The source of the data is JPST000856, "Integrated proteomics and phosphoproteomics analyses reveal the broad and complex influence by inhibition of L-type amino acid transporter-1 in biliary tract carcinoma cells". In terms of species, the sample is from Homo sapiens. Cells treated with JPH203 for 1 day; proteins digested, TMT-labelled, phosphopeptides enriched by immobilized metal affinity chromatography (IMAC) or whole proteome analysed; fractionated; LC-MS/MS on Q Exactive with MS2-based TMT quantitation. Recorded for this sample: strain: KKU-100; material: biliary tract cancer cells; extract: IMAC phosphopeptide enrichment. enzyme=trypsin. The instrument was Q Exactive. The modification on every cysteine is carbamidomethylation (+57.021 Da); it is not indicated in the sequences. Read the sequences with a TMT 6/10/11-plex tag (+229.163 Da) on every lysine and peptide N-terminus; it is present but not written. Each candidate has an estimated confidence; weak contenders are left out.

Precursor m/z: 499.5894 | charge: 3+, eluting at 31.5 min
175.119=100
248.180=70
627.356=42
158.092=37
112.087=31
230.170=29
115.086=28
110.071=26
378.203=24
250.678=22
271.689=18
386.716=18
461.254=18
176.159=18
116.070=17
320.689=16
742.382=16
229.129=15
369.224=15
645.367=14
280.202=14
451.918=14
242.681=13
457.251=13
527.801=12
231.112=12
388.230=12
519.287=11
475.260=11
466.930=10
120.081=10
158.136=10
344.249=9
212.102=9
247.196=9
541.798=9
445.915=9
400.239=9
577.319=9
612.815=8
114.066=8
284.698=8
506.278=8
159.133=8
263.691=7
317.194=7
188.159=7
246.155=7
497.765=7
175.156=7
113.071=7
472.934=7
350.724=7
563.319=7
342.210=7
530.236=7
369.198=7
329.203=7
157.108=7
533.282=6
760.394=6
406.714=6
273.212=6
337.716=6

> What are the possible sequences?
RRDDGLS[Phospho]AAAR (prob. 0.99)

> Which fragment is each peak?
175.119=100 y1
248.180=70 unknown
627.356=42 y7-H3PO4
158.092=37 y1-NH3
112.087=31 imm(R-NH3)
230.170=29 intact tag
115.086=28 unknown
110.071=26 unknown
378.203=24 b4-NH3^2
250.678=22 unknown
271.689=18 b2^2
386.716=18 b4^2
461.254=18 unknown
176.159=18 unknown
116.070=17 unknown
320.689=16 b3-NH3^2
742.382=16 y8-H3PO4
229.129=15 y2-NH3
369.224=15 unknown
645.367=14 unknown
280.202=14 unknown
451.918=14 unknown
242.681=13 unknown
457.251=13 y5-H3PO4
527.801=12 unknown
231.112=12 unknown
388.230=12 y4
519.287=11 unknown
475.260=11 unknown
466.930=10 prec-H3PO4^3
120.081=10 unknown
158.136=10 unknown
344.249=9 unknown
212.102=9 unknown
247.196=9 unknown
541.798=9 b8-H3PO4^2
445.915=9 unknown
400.239=9 unknown
577.319=9 b9-H3PO4^2
612.815=8 unknown
114.066=8 unknown
284.698=8 unknown
506.278=8 b7-H3PO4^2
159.133=8 unknown
263.691=7 unknown
317.194=7 y3
188.159=7 unknown
246.155=7 y2
497.765=7 unknown
175.156=7 unknown
113.071=7 unknown
472.934=7 unknown
350.724=7 unknown
563.319=7 unknown
342.210=7 unknown
530.236=7 unknown
369.198=7 unknown
329.203=7 b3^2
157.108=7 y1-H2O
533.282=6 unknown
760.394=6 unknown
406.714=6 b5-NH3^2
273.212=6 unknown
337.716=6 unknown

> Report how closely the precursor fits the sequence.
Calculated m/z: 499.5893; error: +0.3 ppm.

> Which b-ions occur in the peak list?
b2, b3 and b4.

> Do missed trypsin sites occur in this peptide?
The missed-cleavage count is 2, with no cut after R1 and R2.